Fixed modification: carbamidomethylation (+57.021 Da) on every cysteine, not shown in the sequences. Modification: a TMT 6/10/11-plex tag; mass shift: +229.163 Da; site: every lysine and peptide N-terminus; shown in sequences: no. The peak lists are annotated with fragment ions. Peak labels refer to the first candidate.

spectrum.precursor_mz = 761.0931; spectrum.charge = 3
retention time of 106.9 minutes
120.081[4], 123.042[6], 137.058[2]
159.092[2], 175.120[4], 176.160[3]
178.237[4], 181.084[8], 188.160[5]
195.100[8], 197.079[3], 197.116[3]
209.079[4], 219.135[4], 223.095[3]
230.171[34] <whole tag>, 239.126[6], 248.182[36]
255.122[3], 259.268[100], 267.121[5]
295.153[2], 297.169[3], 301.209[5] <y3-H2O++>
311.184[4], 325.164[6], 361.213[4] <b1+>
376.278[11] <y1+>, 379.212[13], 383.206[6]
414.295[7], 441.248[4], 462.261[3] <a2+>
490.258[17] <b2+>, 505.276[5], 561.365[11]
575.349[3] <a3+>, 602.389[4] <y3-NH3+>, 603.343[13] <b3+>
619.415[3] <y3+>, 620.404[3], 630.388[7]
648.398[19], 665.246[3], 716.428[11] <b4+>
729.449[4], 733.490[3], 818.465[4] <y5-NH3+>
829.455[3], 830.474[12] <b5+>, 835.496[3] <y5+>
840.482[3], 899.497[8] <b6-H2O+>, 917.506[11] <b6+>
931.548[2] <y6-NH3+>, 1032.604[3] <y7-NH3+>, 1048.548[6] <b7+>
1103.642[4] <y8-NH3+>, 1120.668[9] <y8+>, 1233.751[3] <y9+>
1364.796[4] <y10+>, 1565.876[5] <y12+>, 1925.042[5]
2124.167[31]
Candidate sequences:
1. MEILNSMLATLSESRK - 99%
Mods: only the fixed ones | Formula: C92[13C]8H175N23[15N]2O30S2 | Calculated monoisotopic mass: 2280.2587 Da | Error: -0.5 ppm | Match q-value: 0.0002 | Source protein: Polyribonucleotide nucleotidyltransferase (pnp, P50849) | Position in protein: 532-547 | Observed mass: 2280.257 Da | Order not fixed by the main ion series: A9-L11, S12-E13, S14-R15

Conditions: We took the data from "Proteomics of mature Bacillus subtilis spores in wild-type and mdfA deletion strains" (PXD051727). The sample comes from Bacillus subtilis PY79. Sample details: strain: PY79; material: mature spores; extract: high pH reversed-phase peptide fraction; fraction: 8. Cleavage enzyme: trypsin. MS used: Orbitrap Fusion.